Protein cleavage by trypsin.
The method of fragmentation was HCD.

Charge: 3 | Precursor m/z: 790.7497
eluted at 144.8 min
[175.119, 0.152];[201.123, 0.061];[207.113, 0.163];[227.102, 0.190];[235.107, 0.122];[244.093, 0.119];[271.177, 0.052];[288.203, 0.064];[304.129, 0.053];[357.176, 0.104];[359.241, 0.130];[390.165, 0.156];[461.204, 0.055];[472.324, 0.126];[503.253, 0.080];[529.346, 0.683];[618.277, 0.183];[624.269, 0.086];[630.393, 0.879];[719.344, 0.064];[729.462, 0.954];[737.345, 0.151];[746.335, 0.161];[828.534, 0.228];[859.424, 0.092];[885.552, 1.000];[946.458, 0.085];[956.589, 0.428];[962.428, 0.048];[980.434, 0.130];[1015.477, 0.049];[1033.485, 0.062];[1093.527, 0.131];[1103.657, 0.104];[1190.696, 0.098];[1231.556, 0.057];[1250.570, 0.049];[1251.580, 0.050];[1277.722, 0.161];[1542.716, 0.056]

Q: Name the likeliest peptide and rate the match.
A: {"FSPEYLDQISSFAGVVTGLALR": "99%"}

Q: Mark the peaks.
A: 175.12 = y1; 201.12 = int(IS); 207.11 = a2; 227.10 = int(PE); 235.11 = b2; 244.09 = int(DQ); 271.18 = y2-17; 288.20 = y2; 357.18 = int(LDQ); 359.24 = y3; 390.17 = int(PEY); 461.20 = b4; 472.32 = y4; 503.25 = int(PEYL); 529.35 = y5; 618.28 = int(PEYLD); 624.27 = b5; 630.39 = y6; 719.34 = b6-18; 729.46 = y7; 737.35 = b6; 746.34 = int(PEYLDQ); 828.53 = y8; 885.55 = y9; 956.59 = y10; 962.43 = b8-18; 980.43 = b8; 1093.53 = b9; 1103.66 = y11; 1190.70 = y12; 1277.72 = y13; 1542.72 = b14